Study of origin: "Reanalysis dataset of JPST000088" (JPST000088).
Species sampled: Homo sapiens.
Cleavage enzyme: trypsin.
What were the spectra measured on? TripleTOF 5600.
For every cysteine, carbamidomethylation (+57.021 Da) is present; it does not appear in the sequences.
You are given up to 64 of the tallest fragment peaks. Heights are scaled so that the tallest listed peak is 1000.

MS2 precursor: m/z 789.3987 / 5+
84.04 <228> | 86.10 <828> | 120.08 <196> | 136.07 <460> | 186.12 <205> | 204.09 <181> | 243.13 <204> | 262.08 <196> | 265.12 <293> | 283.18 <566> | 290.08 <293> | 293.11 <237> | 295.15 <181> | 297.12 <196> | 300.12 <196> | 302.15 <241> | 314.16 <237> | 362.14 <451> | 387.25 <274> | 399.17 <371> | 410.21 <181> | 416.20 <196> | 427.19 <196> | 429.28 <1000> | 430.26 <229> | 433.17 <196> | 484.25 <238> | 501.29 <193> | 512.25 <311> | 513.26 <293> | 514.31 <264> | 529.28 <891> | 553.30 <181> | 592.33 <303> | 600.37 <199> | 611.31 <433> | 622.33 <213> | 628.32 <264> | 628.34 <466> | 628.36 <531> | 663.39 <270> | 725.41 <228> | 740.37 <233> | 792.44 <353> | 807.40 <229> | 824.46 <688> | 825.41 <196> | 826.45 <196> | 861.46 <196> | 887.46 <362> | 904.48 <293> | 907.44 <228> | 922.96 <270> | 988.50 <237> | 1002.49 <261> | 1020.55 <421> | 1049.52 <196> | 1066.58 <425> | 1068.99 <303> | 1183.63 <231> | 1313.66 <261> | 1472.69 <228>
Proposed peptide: NPFGLVPVLENSQGQLIYESAITCEYLDEAYPGKK [0.90]
Molecular formula: C178H272N42O57S
Theoretical neutral mass: 3941.9397 Da
Error: +4.4 ppm
Backbone bonds with an ion: 13 of 34
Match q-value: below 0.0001
Protein match: Glutathione S-transferase omega-1 (GSTO1, P78417)
Location: 67-101
Organism: Homo sapiens
Measured neutral mass: 3941.957 Da
Residues whose order the peaks leave open: N1-G4, L9-E10, N11-I17, Y18-T23, C24-Y26, A30-Y31, P32-K35
Matched peaks: {"y4": 429.28, "y6": 663.39, "y7": 792.44, "y8": 907.44, "y9": 1020.55, "y12": 1472.69, "y18++": 1068.99, "b4": 416.20, "b5": 529.28, "b6": 628.34, "b7": 725.41, "b8": 824.46, "b10": 1066.58, "b4-NH3": 399.17, "b5-NH3": 512.25, "b6-NH3": 611.31, "internal GK": 186.12, "internal PGK": 283.18, "internal CE": 290.08, "internal PFG": 302.15, "internal PVLEN": 553.30, "imm. E-H2O": 84.04, "imm. L/I": 86.10, "imm. F": 120.08}